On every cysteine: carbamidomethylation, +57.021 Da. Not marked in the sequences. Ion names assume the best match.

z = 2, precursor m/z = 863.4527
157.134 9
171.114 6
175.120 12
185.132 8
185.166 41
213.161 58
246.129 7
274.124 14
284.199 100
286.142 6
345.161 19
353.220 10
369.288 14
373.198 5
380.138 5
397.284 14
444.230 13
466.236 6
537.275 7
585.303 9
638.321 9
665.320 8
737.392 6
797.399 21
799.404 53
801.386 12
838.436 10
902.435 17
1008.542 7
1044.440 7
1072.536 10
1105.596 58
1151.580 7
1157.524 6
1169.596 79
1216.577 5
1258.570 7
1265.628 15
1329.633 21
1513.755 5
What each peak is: VA internal 171.114, a_2+ 185.166, b_2+ 213.161, LC-CO internal 246.129, LC internal 274.124, b_3+ 284.199, ALC internal 345.161, a_4+ 369.288, b_4+ 397.284, VALC internal 444.230, y_4+ 466.236, y_5+ 537.275, y_11++ 585.303, y_6+ 638.321, y_12++ 665.320, y_7-CH4SO+ 737.392, y_7+ 801.386, y_8-CH4SO+ 838.436, y_8+ 902.435, y_10-CH4SO+ 1008.542, y_10+ 1072.536, y_11-CH4SO+ 1105.596, y_11-H2O+ 1151.580, y_11+ 1169.596, y_12-CH4SO+ 1265.628, y_12+ 1329.633, y_14+ 1513.755
Suggested sequence: IVALCPGLTYTAM(ox)TAK, probability 99%
Mods: oxidation on M13 | Calculated monoisotopic mass: 1724.8841 Da | Precursor error: +3.9 ppm | Backbone bonds with an ion: 10 of 15 | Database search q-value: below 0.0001 | Protein match: Alcohol dehydrogenase (101745452, A0A8R2AM10) | Observed mass: 1724.891 Da | Residues the ladder does not order: I1-V2, G7-L8, M13-K16

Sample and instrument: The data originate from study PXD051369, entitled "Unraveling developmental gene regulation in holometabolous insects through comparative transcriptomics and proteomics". Sample origin: Bombyx mori. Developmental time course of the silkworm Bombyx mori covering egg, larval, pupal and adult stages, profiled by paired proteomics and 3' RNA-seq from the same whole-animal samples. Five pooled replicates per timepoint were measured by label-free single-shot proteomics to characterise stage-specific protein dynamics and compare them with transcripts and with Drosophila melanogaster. The sample: material: whole animal; time: egg, freshly laid (white); stage: egg. Proteins were cut into peptides with trypsin. Fragment spectra were generated by HCD and measured on Orbitrap Exploris 480.